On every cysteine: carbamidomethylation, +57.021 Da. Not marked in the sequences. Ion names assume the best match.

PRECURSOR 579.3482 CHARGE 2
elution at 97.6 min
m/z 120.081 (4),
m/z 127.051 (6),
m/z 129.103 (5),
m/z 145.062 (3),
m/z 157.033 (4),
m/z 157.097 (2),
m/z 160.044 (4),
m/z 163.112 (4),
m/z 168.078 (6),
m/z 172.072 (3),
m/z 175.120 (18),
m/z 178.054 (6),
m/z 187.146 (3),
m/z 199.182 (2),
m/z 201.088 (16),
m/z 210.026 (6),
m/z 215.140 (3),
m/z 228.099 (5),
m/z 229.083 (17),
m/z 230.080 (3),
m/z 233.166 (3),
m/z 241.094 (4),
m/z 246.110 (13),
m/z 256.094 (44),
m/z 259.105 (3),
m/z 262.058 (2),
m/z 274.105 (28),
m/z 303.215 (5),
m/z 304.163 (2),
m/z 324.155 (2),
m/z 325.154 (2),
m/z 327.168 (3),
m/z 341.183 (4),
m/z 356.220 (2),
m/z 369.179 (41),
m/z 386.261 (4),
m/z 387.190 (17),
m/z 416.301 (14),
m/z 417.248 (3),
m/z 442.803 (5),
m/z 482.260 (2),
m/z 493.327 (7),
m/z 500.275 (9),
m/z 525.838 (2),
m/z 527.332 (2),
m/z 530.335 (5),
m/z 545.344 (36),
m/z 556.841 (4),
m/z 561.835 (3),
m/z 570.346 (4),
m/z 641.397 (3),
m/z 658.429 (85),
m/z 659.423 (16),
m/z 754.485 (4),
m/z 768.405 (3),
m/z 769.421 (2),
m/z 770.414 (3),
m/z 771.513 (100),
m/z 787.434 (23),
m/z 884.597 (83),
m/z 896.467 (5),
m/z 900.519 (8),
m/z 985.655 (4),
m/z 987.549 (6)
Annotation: 175.120: y1 +R; 417.248: y3 +EI; 545.344: y4 +K; 658.429: y5 +I; 500.275: b5; 527.332: y4-18; 641.397: y5-17; 482.260: b5-18; 570.346: precursor-18(2+); 387.190: DISA internal
Interpretation: LDISAIKEIR
Chance of being right: 90%
PTMs: none | Backbone bonds with an ion: 4 of 9 | From protein: Inactive phospholipase C-like protein 1 (PLCL1, Q15111) | Protein's organism: Homo sapiens | Precursor neutral mass: 1156.682 Da
Probable co-eluting peptide: GNSLQEILER (2+, m/z 579.81): 172.072: b2; 259.105: b3; 304.163: y2; 530.335: y4; 787.434: y6; 900.519: y7; 987.549: y8

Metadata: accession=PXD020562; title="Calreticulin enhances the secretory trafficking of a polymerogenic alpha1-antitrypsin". Derived from Homo sapiens. Sample details: strain: Huh7.5; material: hepatoma cells; treatment: transfected with eYFP-ATZ; extract: GFP-Trap pull-down of eYFP-ATZ. The protease used was trypsin. The fragmentation method was HCD.